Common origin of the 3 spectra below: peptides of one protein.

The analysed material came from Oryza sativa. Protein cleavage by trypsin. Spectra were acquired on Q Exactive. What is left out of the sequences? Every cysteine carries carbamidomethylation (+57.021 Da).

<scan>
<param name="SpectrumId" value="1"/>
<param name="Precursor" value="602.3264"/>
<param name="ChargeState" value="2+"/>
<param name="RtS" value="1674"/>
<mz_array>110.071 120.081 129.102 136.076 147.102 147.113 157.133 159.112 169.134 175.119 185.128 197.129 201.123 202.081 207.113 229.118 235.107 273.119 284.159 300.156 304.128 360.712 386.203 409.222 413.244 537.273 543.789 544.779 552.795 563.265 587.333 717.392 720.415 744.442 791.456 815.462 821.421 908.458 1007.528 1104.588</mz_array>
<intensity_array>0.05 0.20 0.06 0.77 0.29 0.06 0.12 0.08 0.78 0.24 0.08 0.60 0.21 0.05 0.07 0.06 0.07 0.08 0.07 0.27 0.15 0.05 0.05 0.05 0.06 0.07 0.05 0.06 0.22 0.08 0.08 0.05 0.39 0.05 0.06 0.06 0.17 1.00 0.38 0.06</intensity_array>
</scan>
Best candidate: VPVSNGLQYAR
Probability correct: 99%
Lower-ranked matches: none in contention
Assignments:
immonium Y	136.076
a2+	169.134
y1+	175.119
b2+	197.129
internal-SN	202.081
internal-YA-CO	207.113
internal-YA	235.107
internal-PVS	284.159
y3+	409.222
y4+	537.273
y10-H2O++	543.789
y10++	552.795
y7+	821.421
y8+	908.458
y9+	1007.528
y10+	1104.588

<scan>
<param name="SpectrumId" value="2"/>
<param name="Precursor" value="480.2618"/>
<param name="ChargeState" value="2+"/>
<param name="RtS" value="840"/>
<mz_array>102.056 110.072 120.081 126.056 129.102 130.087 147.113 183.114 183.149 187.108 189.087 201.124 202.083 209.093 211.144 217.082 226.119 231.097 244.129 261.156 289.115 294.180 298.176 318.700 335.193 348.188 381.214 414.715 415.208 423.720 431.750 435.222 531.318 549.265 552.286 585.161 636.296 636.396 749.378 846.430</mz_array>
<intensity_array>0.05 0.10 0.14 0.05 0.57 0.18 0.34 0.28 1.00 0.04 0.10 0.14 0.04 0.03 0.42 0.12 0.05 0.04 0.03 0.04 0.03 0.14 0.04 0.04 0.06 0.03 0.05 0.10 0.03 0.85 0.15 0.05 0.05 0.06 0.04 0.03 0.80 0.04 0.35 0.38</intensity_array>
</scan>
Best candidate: IPISNSSNK
Probability correct: 99%
Lower-ranked matches: none in contention
Assignments:
y1-H2O+	129.102
y1-NH3+	130.087
y1+	147.113
internal-IS-H2O	183.114
a2+	183.149
internal-IS	201.124
internal-SN	202.083
b2+	211.144
y2-NH3+	244.129
y2+	261.156
internal-SNS	289.115
internal-PIS	298.176
y3+	348.188
y8-H2O++	414.715
y8-NH3++	415.208
y8++	423.720
y4+	435.222
y5+	549.265
y6+	636.296
y7+	749.378
y8+	846.430

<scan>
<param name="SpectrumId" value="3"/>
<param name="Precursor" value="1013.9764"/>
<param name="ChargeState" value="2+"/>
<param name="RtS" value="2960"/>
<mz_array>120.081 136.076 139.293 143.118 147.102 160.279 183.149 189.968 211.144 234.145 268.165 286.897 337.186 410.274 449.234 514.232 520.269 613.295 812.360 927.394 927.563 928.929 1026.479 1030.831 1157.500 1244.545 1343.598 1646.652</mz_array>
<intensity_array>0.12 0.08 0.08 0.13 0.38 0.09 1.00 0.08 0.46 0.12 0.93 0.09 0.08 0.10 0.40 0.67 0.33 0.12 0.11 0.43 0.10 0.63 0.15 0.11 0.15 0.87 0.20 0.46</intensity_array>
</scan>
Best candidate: GLPLGMDVSMVDEYASQSK
Probability correct: 99%
Lower-ranked matches: none in contention
Assignments:
immonium Y	136.076
a2+	143.118
internal-LP-CO	183.149
internal-LP	211.144
y2+	234.145
b3+	268.165
y4+	449.234
internal-PLGMD	514.232
y5+	520.269
y8+	927.394
y17++	928.929
y9+	1026.479
y10+	1157.500
y11+	1244.545
y12+	1343.598

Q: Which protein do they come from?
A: Acylamino-acid-releasing enzyme 1 (Os10g0415600, Q0IXP9).

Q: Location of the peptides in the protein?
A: GLPLGMDVSMVDEYASQSK (14-32), IPISNSSNK (510-518), VPVSNGLQYAR (721-731).

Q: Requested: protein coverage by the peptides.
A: The covered part amounts to 39 of 775 residues (5%).